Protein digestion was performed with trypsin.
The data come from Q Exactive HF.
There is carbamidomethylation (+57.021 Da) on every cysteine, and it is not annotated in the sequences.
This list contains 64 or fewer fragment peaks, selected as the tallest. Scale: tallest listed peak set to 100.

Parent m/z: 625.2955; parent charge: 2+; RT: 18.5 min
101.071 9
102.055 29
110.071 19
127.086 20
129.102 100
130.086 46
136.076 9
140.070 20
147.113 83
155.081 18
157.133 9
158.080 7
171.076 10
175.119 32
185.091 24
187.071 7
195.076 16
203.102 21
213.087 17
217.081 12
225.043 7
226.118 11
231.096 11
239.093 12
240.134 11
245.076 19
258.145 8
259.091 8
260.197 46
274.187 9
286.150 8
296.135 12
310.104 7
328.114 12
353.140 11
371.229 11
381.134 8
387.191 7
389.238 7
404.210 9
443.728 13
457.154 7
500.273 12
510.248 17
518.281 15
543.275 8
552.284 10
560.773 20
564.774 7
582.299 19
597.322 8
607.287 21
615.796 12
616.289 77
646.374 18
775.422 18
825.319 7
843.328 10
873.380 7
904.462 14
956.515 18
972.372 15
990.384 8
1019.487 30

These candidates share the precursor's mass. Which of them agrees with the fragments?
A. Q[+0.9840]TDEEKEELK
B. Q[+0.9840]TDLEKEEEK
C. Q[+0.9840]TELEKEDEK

It is A, Q[+0.9840]TDEEKEELK. b and y ions matched in the spectrum: 12 for A, 6 for B and 5 for C.

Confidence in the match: 0.99
Annotation:
a1 102.055
y1-H2O 129.102
y1-NH3 130.086
y1 147.113
a2 203.102
b2-H2O 213.087
internal-TD 217.081
b2 231.096
internal-EK-H2O 240.134
internal-DE 245.076
internal-EK 258.145
internal-EE 259.091
y2 260.197
b3-H2O 328.114
y3-H2O 371.229
y3 389.238
y7-H2O^2 443.728
b4-H2O 457.154
y4-H2O 500.273
y8^2 510.248
y4 518.281
y9^2 560.773
parent-H2O^2 616.289
y5 646.374
y6 775.422
b7-H2O 843.328
y7 904.462
b8-H2O 972.372
b8 990.384
y8 1019.487